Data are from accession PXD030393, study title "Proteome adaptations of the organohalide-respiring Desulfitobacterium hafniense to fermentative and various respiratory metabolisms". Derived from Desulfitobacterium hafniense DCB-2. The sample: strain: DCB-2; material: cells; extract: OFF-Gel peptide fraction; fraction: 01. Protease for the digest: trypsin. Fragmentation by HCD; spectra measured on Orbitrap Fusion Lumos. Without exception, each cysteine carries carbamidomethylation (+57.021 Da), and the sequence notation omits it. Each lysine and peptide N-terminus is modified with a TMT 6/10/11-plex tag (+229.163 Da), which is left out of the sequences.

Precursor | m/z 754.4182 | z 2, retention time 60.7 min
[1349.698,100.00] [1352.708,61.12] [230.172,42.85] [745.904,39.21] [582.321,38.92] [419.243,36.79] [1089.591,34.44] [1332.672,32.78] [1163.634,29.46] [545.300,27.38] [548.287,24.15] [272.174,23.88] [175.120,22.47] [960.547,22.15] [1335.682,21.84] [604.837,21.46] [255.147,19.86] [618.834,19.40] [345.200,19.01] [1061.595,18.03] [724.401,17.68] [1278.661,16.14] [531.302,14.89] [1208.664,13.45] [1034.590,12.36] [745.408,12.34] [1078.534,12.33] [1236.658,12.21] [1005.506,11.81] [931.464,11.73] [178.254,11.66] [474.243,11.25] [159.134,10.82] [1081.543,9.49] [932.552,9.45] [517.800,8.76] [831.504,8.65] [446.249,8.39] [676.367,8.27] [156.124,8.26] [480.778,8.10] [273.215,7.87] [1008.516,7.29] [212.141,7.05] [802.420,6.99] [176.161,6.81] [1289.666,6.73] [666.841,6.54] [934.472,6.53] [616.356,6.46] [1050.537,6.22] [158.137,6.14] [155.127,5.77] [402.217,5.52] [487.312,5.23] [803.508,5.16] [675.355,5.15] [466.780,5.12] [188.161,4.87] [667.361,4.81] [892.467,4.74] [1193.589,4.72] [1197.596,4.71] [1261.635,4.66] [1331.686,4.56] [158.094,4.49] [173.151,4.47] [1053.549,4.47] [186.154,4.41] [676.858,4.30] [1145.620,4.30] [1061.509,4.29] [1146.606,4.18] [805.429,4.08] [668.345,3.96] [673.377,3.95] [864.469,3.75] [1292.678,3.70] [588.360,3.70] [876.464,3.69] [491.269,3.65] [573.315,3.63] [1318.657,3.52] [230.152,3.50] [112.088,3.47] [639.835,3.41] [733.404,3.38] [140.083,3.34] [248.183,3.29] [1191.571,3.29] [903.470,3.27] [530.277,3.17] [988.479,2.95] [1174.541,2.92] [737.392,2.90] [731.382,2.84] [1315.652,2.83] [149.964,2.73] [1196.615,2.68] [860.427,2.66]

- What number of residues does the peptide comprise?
  A total of 8 residues.

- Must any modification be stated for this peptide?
  No, nothing to report.

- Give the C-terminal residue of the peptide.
  Arginine, i.e. R.

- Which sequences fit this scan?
    DEKEEFPR [99%]

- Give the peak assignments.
  112.088 → immonium R-NH3
158.094 → y1-NH3
175.120 → y1
230.172 → tag ion
255.147 → y2-NH3
272.174 → y2
345.200 → b1
402.217 → y3-NH3
419.243 → y3
446.249 → a2
474.243 → b2
480.778 → b4 2+
487.312 → internal EK
517.800 → y6 2+
530.277 → y4-H2O
545.300 → b5 2+
548.287 → y4
573.315 → y7-H2O 2+
582.321 → y7 2+
616.356 → internal EKE
618.834 → b6 2+
667.361 → b7 2+
745.408 → precursor-H2O 2+
745.904 → precursor-NH3 2+
803.508 → a3
831.504 → b3
932.552 → a4
960.547 → b4
1034.590 → y6
1061.595 → a5
1089.591 → b5
1145.620 → y7-H2O
1146.606 → y7-NH3
1163.634 → y7
1208.664 → a6
1236.658 → b6

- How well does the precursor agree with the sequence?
  We calculate m/z 754.4115, so the error is +8.9 ppm.

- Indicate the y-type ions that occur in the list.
  y1, y2, y3, y4, y6 and y7.

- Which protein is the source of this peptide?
  Acyl-CoA dehydrogenase domain protein (Dhaf_2863, B8FXG7), residues 32 to 39.